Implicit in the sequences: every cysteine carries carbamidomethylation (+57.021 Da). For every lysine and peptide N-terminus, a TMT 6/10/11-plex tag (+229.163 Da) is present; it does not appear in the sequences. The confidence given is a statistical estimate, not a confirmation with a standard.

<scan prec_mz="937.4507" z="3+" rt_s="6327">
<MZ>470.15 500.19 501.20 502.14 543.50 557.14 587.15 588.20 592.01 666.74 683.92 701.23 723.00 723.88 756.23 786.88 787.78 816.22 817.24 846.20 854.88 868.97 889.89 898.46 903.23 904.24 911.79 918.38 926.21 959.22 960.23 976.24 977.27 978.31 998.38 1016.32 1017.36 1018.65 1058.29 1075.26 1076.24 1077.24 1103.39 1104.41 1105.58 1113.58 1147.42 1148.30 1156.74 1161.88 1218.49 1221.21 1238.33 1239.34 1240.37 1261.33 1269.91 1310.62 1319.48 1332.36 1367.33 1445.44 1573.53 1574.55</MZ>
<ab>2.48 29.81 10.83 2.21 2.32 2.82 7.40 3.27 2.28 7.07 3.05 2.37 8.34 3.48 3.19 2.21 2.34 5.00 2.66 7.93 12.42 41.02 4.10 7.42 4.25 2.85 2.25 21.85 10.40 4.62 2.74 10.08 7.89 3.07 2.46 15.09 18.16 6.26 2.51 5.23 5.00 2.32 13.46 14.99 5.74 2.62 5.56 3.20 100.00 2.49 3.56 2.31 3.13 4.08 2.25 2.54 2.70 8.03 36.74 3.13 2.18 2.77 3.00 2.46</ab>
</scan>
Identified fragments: 500.19 y(4); 587.15 y(5); 701.23 y(6); 816.22 y(7); 976.24 y(8); 1075.26 y(9); 1238.33 y(10); 854.88 y(14)^2; 756.23 b(4); 903.23 b(5); 1016.32 b(6); 1103.39 b(7); 723.00 b(10)^2; 786.88 b(11)^2; 918.38 b(13)^2; 959.22 y(8)-17; 1058.29 y(9)-17; 501.20 y(4) isotope; 588.20 y(5) isotope; 817.24 y(7) isotope; 904.24 b(5) isotope; 960.23 y(8)-17 isotope; 977.27 y(8) isotope
Match: YAEYFISPMLQYVCDNSPEVR
Confidence: 0.99
PTMs: only the fixed ones | Elemental formula: C124[13C]4H189N28[15N]O38S2 | Precursor mass error: +0.3 ppm | Intensity explained: 34% | Cleavages seen: 12 of 20 | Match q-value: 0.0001 | Protein: Importin-5 (Ipo5, Q8BKC5) | Species: Mus musculus

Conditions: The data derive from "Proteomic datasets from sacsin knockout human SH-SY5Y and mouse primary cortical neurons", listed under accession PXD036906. Material from Mus musculus was analysed. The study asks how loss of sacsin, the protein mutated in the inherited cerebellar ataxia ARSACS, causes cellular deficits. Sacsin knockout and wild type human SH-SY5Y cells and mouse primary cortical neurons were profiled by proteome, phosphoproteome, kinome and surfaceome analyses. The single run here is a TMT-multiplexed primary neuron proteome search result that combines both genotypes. Digestion enzyme: trypsin. The technique used to fragment the peptides was CID. The fragment scans are low resolution (about ±0.5 m/z).